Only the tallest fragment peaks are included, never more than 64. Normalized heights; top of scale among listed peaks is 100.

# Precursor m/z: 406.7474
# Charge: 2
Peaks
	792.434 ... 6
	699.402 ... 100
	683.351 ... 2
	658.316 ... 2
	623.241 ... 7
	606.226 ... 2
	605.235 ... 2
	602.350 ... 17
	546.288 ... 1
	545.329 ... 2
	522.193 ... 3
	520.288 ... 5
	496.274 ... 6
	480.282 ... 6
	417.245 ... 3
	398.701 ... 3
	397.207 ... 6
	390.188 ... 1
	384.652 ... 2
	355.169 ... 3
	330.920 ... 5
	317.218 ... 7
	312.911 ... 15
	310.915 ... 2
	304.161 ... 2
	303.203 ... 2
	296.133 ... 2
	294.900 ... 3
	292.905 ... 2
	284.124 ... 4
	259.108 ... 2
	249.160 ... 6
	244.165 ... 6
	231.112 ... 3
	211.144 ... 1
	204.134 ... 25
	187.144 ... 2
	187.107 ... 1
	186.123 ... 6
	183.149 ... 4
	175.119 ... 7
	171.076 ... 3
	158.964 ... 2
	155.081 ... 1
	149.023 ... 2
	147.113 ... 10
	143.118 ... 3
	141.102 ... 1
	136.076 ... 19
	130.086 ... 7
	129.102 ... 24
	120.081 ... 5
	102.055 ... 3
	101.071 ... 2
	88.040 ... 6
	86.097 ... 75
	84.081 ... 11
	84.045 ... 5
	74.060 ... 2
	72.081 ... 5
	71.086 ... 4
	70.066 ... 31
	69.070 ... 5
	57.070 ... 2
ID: IPGELVGK
Estimated confidence: secure
Theoretical neutral mass: 811.4804 Da | Error: -0.1 ppm | Explained intensity: 67% | Bonds covered: 7 of 7 | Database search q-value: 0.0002 | Protein match: SpaA-like prealbumin fold domain-containing protein (NVIE_030270, A0A060HLB2) | Order not fixed by the main ion series: none
Labelled peaks:
  147.113 y(1)
  204.134 y(2)
  303.203 y(3)
  545.329 y(5)
  602.350 y(6)
  699.402 y(7)
  211.144 b(2)
  397.207 b(4)
  129.102 y(1)-H2O
  130.086 y(1)-NH3
  186.123 y(2)-H2O
  187.107 y(2)-NH3
  183.149 a(2)
  155.081 PG internal
  284.124 PGE internal
  496.274 PGELV internal
  70.066 immonium P
  72.081 immonium V
  84.045 immonium E-H2O
  84.081 immonium K-NH3
  86.097 immonium L/I
  102.055 immonium E

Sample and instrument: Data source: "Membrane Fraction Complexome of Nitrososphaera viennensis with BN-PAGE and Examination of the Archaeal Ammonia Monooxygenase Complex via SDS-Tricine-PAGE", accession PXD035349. Derived from Nitrososphaera viennensis EN76. Experimental condition: strain: EN76; material: membrane fraction; medium: freshwater medium with ammonium chloride and pyruvate; setting: continuous bioreactor culture; extract: n-dodecyl-beta-D-maltoside solubilised membrane proteins, gel bands. Enzyme: trypsin. Mass spectrometer used: Q Exactive HF. Peaks come from MaxQuant's processed lists, in which most multiply charged fragments are given as 1+.